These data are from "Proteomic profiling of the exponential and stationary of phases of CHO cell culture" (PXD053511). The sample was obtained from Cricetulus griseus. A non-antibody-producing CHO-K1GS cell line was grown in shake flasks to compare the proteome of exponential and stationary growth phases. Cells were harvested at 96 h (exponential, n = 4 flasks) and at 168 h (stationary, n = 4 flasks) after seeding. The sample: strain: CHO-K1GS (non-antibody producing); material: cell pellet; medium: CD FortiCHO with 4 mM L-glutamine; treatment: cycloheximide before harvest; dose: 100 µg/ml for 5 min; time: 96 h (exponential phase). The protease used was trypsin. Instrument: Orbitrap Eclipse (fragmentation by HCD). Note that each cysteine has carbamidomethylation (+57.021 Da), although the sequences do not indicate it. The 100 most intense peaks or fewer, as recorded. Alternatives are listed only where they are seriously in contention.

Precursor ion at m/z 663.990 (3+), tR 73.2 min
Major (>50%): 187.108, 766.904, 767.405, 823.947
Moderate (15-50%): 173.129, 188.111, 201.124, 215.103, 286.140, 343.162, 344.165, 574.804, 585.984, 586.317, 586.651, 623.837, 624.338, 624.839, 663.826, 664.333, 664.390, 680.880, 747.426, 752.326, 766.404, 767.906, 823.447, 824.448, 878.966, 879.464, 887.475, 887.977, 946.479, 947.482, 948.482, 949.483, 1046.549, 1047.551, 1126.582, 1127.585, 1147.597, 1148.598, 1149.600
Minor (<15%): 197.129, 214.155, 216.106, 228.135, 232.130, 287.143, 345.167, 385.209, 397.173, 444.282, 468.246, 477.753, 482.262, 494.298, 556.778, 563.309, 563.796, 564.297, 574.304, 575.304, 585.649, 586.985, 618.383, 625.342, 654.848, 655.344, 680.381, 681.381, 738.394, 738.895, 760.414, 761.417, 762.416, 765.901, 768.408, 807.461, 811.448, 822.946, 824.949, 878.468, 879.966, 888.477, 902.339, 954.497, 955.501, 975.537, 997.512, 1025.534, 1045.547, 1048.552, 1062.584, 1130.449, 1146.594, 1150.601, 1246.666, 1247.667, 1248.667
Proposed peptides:
#1 EKPDSDDDLDIESLVTAK: very likely, 90%
Chemical formula: C83H136N20O36
Monoisotopic mass: 1988.9426 Da
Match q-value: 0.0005
Neutral mass: 1988.948 Da
Residues the ladder does not order: E1-D8, S13-K18
Fragment annotation: y2-NH3 = 201.124, y7 = 747.426, b10 = 1130.449, y6 = 618.383, b8 = 902.339, y9 = 975.537
Probably mixed in: DVQIGDIVTVGECRPLSK (3+, m/z 662.69): b2 = 215.103, b3 = 343.162, y4 = 444.282, y6 = 760.414, y8 = 946.479, y9 = 1045.547, y10 = 1146.594